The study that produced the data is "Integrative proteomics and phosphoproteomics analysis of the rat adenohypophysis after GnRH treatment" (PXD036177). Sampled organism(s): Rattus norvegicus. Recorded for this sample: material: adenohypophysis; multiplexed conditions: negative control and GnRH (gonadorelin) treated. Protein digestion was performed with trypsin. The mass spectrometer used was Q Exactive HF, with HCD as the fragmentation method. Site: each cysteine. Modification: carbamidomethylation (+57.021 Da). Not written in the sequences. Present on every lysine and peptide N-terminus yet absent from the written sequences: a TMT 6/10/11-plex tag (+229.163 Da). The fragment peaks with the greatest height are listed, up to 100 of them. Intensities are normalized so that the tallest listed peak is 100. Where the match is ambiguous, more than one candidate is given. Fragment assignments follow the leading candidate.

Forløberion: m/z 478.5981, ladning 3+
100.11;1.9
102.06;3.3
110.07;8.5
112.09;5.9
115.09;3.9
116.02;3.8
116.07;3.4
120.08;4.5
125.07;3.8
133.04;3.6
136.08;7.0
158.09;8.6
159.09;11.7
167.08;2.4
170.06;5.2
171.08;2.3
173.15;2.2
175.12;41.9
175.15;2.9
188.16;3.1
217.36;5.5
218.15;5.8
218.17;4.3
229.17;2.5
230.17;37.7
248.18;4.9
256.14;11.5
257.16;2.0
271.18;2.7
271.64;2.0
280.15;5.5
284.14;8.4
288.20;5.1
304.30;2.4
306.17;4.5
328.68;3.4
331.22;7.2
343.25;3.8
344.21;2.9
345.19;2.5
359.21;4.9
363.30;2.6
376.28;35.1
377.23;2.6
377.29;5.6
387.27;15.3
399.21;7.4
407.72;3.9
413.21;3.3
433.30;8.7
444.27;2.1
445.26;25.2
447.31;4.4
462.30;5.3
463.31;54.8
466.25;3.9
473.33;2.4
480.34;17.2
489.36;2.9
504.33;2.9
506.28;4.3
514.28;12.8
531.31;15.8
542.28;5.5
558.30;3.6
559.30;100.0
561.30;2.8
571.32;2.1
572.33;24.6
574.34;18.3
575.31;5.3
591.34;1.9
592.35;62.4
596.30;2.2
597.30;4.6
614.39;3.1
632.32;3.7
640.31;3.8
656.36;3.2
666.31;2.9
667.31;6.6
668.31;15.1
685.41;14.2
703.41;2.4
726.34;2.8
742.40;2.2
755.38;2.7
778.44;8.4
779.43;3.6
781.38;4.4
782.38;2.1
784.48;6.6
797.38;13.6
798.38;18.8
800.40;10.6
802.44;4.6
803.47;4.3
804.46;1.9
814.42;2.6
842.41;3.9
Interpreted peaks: 376.28 is y_1, 463.31 is y_2, 592.35 is y_3, 778.44 is y_4, 331.22 is b_1, 445.26 is b_2, 559.30 is b_3, 656.36 is b_4, 574.34 is y_3-H2O, 542.28 is b_3-NH3, 531.31 is a_3, 256.14 is int(PW-CO), 284.14 is int(PW), 102.06 is immonium E, 159.09 is immonium W, 230.17 is intact tag
Best candidate: TNNPWESK (99%)
Calculated monoisotopic mass: 1432.7716 Da
Explained intensity: 46%
Backbone bonds with an ion: 7 of 7
Observed mass: 1432.772 Da
Order taken from the database: none